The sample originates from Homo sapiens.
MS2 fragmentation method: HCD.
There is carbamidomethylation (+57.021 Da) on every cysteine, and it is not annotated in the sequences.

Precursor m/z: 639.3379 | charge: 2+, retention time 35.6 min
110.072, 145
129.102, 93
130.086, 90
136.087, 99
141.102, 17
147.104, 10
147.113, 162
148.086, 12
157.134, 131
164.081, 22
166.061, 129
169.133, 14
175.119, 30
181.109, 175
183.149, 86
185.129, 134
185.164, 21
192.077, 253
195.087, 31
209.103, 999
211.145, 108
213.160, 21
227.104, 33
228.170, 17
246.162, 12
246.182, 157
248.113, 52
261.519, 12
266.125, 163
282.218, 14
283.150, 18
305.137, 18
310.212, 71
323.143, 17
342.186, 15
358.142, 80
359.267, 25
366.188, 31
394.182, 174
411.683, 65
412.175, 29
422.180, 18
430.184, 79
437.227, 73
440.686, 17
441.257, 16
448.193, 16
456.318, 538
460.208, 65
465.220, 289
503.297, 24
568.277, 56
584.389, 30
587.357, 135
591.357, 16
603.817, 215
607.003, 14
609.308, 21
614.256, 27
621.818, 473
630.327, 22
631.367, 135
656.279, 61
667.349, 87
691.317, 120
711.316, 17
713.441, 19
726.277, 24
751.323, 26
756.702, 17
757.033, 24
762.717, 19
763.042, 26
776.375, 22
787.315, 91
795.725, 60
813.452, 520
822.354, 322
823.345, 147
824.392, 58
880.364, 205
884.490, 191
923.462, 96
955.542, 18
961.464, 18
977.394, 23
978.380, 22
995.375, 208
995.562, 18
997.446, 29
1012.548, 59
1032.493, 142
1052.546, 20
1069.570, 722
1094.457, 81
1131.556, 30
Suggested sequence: AHGQAPEMPLVK
Estimated confidence: 0.99
Next best: -
Chemical formula: C56H92N16O16S | Theoretical neutral mass: 1276.6598 Da | Error: +1.1 ppm | Bonds covered: 10 of 11 | Species: Homo sapiens | Precursor neutral mass: 1276.661 Da
Fragment assignments:
110.07: imm(H)
129.10: y1-H2O
130.09: y1-NH3
147.11: y1
181.11: a2
183.15: int. PL-CO
185.16: int. LV-CO
195.09: int. HG
209.10: b2
211.15: int. PL
213.16: int. LV
227.10: int. PE
228.17: y2-H2O
246.18: y2
248.11: b3-H2O
266.13: b3
310.21: int. PLV
323.14: int. HGQ
342.19: int. MPL
358.14: int. PEM
359.27: y3
366.19: a4
394.18: b4
411.68: b8++
437.23: a5
448.19: b5-NH3
456.32: y4
460.21: b9++
465.22: b5
568.28: int. PEMPL
587.36: y5
603.82: y11++
630.33: prec-H2O++
667.35: int. PEMPLV
691.32: b7
813.45: y7
822.35: b8
884.49: y8
1012.55: y9
1032.49: b10
1052.55: y10-NH3
1069.57: y10
1131.56: b11